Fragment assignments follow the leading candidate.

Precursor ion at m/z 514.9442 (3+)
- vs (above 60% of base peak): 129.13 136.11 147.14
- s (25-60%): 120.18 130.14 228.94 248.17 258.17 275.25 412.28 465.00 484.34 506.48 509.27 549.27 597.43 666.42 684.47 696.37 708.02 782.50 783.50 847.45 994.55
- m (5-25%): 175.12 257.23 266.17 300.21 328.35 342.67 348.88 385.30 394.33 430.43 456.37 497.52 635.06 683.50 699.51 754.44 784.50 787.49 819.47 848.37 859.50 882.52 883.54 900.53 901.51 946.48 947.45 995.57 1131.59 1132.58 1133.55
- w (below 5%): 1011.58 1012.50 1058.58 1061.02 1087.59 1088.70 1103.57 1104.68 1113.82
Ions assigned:
ion	m/z
imm F	120.18
imm Y	136.11
y1	147.14
y2-H2O	257.23
y2-NH3	258.17
y2	275.25
b6^2	342.67
y5^2	348.88
b3	385.30
y3-H2O	394.33
y3	412.28
y6^2	430.43
b4	484.34
prec-H2O^3	509.27
y4	549.27
b5	597.43
b10^2	635.06
b6-H2O	666.42
b6	684.47
y5	696.37
b7	847.45
b7 isotope	848.37
y6	859.50
y7	946.48
y7 isotope	947.45
b8	994.55
b8 isotope	995.57
a9	1103.57
b9	1131.59
b9 isotope	1132.58
Call: VREVLSYFHHQK (confidence 0.99)
Mods: none
Elemental formula: C71H107N21O18
Explained intensity: 57%
Cleavages seen: 9 of 11
Source protein: Condensin-2 complex subunit G2 (NCAPG2, Q86XI2)
Species: Homo sapiens
Order not fixed by the main ion series: V1-E3

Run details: Derived from Homo sapiens. The sample: strain: HEK; material: cell lysate; extract: GFP-Trap immunoprecipitation, on-bead trypsin/LysC digest; time: 2 days after transfection. Proteins were subjected to digestion with trypsin. Fragment spectra were generated by HCD and measured on Orbitrap Fusion. Expect fragment mass errors of up to 0.5 m/z.